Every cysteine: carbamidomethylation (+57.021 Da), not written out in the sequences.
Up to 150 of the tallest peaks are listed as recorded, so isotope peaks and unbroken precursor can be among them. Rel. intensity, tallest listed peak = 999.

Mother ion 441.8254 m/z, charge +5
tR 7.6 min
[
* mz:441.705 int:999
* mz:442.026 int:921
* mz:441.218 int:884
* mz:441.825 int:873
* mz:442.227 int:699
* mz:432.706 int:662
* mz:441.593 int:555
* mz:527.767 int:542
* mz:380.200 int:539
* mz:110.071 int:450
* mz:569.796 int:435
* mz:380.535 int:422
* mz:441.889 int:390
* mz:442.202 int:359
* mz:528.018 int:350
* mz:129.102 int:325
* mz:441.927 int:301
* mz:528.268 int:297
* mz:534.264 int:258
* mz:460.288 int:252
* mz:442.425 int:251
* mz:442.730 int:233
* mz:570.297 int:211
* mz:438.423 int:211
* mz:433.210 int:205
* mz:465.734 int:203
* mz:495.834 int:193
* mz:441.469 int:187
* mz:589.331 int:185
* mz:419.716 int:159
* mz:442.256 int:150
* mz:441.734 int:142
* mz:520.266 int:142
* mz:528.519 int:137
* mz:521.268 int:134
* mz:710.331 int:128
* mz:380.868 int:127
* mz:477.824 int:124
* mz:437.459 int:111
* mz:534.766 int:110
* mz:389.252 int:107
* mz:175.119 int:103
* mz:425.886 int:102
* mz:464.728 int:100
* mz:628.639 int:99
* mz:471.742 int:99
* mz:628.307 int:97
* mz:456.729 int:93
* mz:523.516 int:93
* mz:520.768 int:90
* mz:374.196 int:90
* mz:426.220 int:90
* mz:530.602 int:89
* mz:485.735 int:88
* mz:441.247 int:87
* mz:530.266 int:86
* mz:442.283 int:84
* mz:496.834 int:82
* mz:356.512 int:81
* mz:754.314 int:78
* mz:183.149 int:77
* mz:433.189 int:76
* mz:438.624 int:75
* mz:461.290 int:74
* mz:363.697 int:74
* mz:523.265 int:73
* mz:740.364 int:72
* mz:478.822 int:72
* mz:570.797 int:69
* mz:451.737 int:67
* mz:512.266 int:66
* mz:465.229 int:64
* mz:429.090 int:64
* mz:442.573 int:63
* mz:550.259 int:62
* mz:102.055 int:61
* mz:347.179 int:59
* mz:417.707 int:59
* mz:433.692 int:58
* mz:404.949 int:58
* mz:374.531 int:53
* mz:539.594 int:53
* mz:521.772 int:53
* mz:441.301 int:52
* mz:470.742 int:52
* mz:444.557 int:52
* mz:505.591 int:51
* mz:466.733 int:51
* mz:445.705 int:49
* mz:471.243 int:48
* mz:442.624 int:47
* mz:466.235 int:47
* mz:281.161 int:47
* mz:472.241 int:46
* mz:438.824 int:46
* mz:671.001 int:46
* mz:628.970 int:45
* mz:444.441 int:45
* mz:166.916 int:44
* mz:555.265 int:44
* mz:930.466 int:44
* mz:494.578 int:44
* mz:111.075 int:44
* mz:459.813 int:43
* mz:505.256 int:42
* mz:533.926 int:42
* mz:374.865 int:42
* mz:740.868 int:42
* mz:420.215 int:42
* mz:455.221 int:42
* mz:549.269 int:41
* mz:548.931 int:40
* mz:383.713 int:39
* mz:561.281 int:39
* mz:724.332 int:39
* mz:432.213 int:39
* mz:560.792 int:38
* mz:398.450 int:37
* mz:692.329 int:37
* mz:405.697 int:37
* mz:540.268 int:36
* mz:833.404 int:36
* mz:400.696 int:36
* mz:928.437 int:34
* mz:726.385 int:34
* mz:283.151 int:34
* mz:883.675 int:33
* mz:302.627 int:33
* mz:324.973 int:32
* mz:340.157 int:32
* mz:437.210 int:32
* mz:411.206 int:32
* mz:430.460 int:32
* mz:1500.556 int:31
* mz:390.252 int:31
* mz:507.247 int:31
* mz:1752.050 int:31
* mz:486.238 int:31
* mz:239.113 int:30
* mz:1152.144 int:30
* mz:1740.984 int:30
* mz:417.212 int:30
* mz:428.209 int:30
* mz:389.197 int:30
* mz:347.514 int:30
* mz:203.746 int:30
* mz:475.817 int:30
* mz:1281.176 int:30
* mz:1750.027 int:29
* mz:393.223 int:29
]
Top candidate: PPKTHMTHHPISDHEATLR
Probability correct: 0.99
Alternatives: none
Modified residues: none
Elemental formula: C95H149N31O28S
Calculated mass: 2204.0909 Da
Intensity explained: 43%
Backbone bonds with an ion: 12 of 18
Precursor neutral mass: 2204.091 Da
Order taken from the database: T4-H5, T7-H8, P10-I11, S12-D13, T17-L18
Matched peaks:
175.119: y1
389.252: y3
460.288: y4
589.331: y5
726.385: y6
363.697: y6²⁺
928.437: y8
464.728: y8²⁺
569.796: y10²⁺
380.200: y10³⁺
425.886: y11³⁺
505.256: y13³⁺
548.931: y14³⁺
628.307: y16³⁺
671.001: y17³⁺
281.161: b5²⁺
930.466: b8
465.734: b8²⁺
534.264: b9²⁺
356.512: b9³⁺
740.364: b13²⁺
539.594: b14³⁺
512.266: y9-H2O²⁺
560.792: y10-H2O²⁺
561.281: y10-NH3²⁺
456.729: b8-H2O²⁺
438.423: precursor-NH3⁵⁺
441.825: precursor⁵⁺
239.113: internal-TH
550.259: internal-PISDH
102.055: immonium E
110.071: immonium H
111.075: immonium H isotope
380.535: y10³⁺ isotope
380.868: y10³⁺ 2nd isotope
390.252: y3 isotope
426.220: y11³⁺ isotope
438.624: precursor-NH3⁵⁺ isotope
438.824: precursor-NH3⁵⁺ 2nd isotope
442.026: precursor⁵⁺ isotope
442.227: precursor⁵⁺ 2nd isotope
442.425: precursor⁵⁺ 3rd isotope
461.290: y4 isotope
465.229: y8²⁺ isotope
466.235: b8²⁺ isotope
466.733: b8²⁺ 2nd isotope
505.591: y13³⁺ isotope
534.766: b9²⁺ isotope
549.269: y14³⁺ isotope
570.297: y10²⁺ isotope
570.797: y10²⁺ 2nd isotope
628.639: y16³⁺ isotope
628.970: y16³⁺ 2nd isotope
740.868: b13²⁺ isotope

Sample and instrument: Biological source: Homo sapiens. Sample conditions: clinical group: histologically normal; time: fetal; material: ovary; extract: basic reversed-phase peptide fractionation; method: basic reversed-phase fractionation, LTQ Orbitrap Velos; fraction: 01. The method of fragmentation was HCD.